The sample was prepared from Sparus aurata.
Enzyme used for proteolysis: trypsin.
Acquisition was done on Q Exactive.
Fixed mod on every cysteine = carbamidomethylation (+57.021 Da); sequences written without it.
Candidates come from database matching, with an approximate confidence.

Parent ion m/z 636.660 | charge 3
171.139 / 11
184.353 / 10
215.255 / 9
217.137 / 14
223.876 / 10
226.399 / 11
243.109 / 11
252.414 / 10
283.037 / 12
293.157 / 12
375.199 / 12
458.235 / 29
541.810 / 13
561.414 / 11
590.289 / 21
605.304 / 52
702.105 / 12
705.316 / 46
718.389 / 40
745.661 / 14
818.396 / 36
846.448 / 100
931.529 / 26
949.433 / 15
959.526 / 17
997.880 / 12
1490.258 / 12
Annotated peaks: 375.20 = y3, 590.29 = y5, 705.32 = y6, 818.40 = y7, 949.43 = y8, 458.24 = b4, 605.30 = b5, 718.39 = b6, 846.45 = b7, 959.53 = b8, 931.53 = a8, 243.11 = int(QN)
Peptide: SRVDFLQLMIDSQNNK
Match confidence: near certain
Modified residues: none
Molecular formula: C81H134N24O27S
Monoisotopic mass: 1906.9571 Da
Matched intensity: 70%
Backbone bonds with an ion: 9 of 15
Protein match: Cytochrome P450 3A (LOC115579252, A0A671TVE8)
Protein positions: 267-282
Measured neutral mass: 1906.958 Da